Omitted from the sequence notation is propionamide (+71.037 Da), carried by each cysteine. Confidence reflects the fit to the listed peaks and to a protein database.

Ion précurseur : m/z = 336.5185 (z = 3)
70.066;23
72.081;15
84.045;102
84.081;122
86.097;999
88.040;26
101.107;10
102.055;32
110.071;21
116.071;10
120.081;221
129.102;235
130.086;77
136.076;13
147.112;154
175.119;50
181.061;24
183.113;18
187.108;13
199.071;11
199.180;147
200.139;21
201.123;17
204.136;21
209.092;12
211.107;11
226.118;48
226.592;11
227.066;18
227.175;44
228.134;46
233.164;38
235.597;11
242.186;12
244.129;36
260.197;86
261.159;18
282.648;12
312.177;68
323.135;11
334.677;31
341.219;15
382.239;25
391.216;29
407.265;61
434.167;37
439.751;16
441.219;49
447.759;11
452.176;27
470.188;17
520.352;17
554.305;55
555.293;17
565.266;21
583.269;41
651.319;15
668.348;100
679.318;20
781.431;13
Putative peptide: EDDKLFLK, 99%
Mass error: +0.2 ppm
Bonds covered: 6 of 7
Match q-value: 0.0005
Species: Bos taurus
Neutral mass: 1006.534 Da
Annotation: 84.045 is immonium E-18; 84.081 is immonium K-17; 86.097 is immonium L/I; 88.040 is immonium D; 101.107 is immonium K; 102.055 is a1; 120.081 is immonium F; 129.102 is y1-18; 130.086 is y1-17; 147.112 is y1; 204.136 is y3(2+); 227.066 is b2-18; 233.164 is int(LF-28); 235.597 is b4-18(2+); 242.186 is y2-18; 244.129 is int(DK); 260.197 is y2; 261.159 is int(LF); 382.239 is y6(2+); 407.265 is y3; 439.751 is y7(2+); 470.188 is b4-18; 520.352 is y4; 583.269 is b5-18
Likely co-fragmented peptide: ILLNIEHR (3+, m/z 336.54): 175.119 is y1; 227.175 is b2; 312.177 is y2; 441.219 is y3; 554.305 is y4; 668.348 is y5; 781.431 is y6

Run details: Source species: Bos taurus. Sample details: strain: German Holstein; material: kidney cortex and medulla; medium: total mixed ration, 15% crude protein. The protease used was trypsin. Tandem mass spectra were obtained on Q Exactive HF.